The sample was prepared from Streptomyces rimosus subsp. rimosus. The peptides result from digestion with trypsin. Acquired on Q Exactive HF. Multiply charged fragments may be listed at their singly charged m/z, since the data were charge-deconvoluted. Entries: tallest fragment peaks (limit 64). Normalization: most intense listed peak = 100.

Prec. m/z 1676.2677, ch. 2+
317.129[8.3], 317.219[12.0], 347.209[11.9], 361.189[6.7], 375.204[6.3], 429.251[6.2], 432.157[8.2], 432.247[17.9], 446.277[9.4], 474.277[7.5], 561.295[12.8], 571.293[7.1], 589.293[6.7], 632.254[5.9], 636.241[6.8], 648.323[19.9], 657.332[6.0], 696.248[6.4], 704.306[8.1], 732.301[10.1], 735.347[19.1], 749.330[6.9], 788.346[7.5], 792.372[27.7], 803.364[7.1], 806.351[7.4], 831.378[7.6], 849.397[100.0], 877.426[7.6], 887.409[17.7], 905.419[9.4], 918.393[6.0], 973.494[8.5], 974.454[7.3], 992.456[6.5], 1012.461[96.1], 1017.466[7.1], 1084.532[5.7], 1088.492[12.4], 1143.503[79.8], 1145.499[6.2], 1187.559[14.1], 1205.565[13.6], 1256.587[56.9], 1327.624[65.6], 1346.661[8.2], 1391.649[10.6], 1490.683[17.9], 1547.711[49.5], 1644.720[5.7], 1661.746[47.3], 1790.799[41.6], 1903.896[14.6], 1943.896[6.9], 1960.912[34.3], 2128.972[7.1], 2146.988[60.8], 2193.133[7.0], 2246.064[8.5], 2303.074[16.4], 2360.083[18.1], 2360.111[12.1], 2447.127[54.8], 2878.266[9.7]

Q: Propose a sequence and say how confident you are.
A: GIGFVDC(cam)GVSGGVWGLENGYALMYGGSSEDVAK
Reliability: 99%

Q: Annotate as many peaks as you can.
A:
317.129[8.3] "C(cam)GV internal", 317.219[12.0] "y3", 347.209[11.9] "a4", 361.189[6.7] "?", 375.204[6.3] "b4", 429.251[6.2] "?", 432.157[8.2] "VDC(cam)G internal", 432.247[17.9] "y4", 446.277[9.4] "a5", 474.277[7.5] "b5", 561.295[12.8] "y5", 571.293[7.1] "b6-18", 589.293[6.7] "b6", 632.254[5.9] "?", 636.241[6.8] "?", 648.323[19.9] "y6", 657.332[6.0] "?", 696.248[6.4] "?", 704.306[8.1] "?", 732.301[10.1] "?", 735.347[19.1] "y7", 749.330[6.9] "b7", 788.346[7.5] "b8-18", 792.372[27.7] "y8", 803.364[7.1] "?", 806.351[7.4] "b8", 831.378[7.6] "y16^2", 849.397[100.0] "y9", 877.426[7.6] "a9", 887.409[17.7] "b9-18", 905.419[9.4] "b9", 918.393[6.0] "?", 973.494[8.5] "?", 974.454[7.3] "b10-18", 992.456[6.5] "b10", 1012.461[96.1] "y10", 1017.466[7.1] "?", 1084.532[5.7] "?", 1088.492[12.4] "b12-18", 1143.503[79.8] "y11", 1145.499[6.2] "?", 1187.559[14.1] "b13-18", 1205.565[13.6] "b13", 1256.587[56.9] "y12", 1327.624[65.6] "y13", 1346.661[8.2] "?", 1391.649[10.6] "b14", 1490.683[17.9] "y14", 1547.711[49.5] "y15", 1644.720[5.7] "y16-17", 1661.746[47.3] "y16", 1790.799[41.6] "y17", 1903.896[14.6] "y18", 1943.896[6.9] "y19-17", 1960.912[34.3] "y19", 2128.972[7.1] "y20-18", 2146.988[60.8] "y20", 2193.133[7.0] "?", 2246.064[8.5] "y21", 2303.074[16.4] "y22", 2360.083[18.1] "y23", 2360.111[12.1] "?", 2447.127[54.8] "y24", 2878.266[9.7] "y28"

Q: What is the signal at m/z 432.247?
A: The peak at m/z 432.247 is assigned to y4, which represents the last 4 residues (DVAK), charge 1+.